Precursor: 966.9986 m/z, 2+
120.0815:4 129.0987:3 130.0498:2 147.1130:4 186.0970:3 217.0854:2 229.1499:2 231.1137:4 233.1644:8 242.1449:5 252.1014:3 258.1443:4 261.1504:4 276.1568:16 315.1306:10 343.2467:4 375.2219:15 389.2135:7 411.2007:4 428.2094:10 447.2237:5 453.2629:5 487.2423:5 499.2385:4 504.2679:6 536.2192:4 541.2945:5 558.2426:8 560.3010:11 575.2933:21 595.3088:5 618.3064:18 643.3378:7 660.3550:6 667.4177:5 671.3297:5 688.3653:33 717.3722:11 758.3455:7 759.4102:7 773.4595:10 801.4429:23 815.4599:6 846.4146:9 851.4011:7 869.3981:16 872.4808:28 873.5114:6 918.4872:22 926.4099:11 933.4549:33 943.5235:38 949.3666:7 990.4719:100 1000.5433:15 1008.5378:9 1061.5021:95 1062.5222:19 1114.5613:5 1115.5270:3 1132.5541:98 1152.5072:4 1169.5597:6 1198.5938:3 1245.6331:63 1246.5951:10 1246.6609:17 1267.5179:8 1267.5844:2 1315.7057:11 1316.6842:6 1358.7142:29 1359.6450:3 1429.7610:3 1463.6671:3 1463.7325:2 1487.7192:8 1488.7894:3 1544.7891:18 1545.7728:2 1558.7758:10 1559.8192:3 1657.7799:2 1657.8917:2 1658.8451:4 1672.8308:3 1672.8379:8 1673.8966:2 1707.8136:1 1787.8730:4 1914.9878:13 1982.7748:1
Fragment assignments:
147.1130 → y1
276.1568 → y2
375.2219 → y3
504.2679 → y4
618.3064 → y5
717.3722 → y6
846.4146 → y7
933.4549 → y8
990.4719 → y9
1061.5021 → y10
1132.5541 → y11
1245.6331 → y12
1358.7142 → y13
1544.7891 → y15
1672.8379 → y16
389.2135 → b3
575.2933 → b5
688.3653 → b6
801.4429 → b7
872.4808 → b8
943.5235 → b9
1000.5433 → b10
1315.7057 → b13
1558.7758 → b15
258.1443 → y2-H2O
487.2423 → y4-NH3
1115.5270 → y11-NH3
671.3297 → b6-NH3
1198.5938 → b12-H2O
233.1644 → a2
773.4595 → a7
315.1306 → int QGE
120.0815 → imm(F)
Top hit: FLQGEIIAAGSEVNEVEK
Match probability: 99%
PTMs: none; Formula: C85H137N21O30; Intensity explained: 69%; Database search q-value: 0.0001

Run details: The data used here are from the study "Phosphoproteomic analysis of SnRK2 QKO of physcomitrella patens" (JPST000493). Protease: trypsin. The peptides were measured on TripleTOF 5600.